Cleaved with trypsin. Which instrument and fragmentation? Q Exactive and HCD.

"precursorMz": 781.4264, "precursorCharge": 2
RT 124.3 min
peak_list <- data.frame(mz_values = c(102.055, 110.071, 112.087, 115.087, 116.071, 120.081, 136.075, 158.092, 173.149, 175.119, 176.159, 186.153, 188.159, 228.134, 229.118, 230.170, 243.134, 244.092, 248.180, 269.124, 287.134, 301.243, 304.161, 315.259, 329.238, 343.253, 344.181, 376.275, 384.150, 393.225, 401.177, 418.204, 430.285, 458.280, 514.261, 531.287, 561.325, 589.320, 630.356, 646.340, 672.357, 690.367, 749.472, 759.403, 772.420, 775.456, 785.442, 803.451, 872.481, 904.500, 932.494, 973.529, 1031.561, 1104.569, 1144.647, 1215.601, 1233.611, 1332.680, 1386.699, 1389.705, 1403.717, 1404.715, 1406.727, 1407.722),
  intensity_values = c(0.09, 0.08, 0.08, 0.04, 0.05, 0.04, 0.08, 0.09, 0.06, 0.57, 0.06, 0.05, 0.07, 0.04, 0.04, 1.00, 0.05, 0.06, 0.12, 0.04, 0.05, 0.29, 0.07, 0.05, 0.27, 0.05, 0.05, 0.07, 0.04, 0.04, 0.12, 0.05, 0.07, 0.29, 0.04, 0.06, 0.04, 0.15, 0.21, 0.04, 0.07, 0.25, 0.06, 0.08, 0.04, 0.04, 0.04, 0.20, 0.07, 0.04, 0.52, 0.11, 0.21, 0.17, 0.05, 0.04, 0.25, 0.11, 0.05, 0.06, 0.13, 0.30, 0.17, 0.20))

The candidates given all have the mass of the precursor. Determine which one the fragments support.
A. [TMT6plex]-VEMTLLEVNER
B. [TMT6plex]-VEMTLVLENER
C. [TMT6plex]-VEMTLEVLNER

C
For the b and y ions, the match counts are 14 for A, 14 for B and 18 for C.

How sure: 0.99
Ions assigned: {"175.119": "y1", "304.161": "y2", "418.204": "y3", "531.287": "y4", "630.356": "y5", "759.403": "y6", "872.481": "y7", "973.529": "y8", "1104.569": "y9", "1233.611": "y10", "329.238": "b1", "458.280": "b2", "589.320": "b3", "690.367": "b4", "803.451": "b5", "932.494": "b6", "1031.561": "b7", "1144.647": "b8", "158.092": "y1-NH3", "287.134": "y2-NH3", "401.177": "y3-NH3", "514.261": "y4-NH3", "1215.601": "y10-H2O", "672.357": "b4-H2O", "785.442": "b5-H2O", "301.243": "a1", "430.285": "a2", "561.325": "a3", "775.456": "a5", "904.500": "a6", "772.420": "parent-H2O^2", "228.134": "int LN", "229.118": "int EV", "243.134": "int LE", "244.092": "int NE", "344.181": "int TLE", "102.055": "imm(E)", "112.087": "imm(R-NH3)", "230.170": "tag ion"}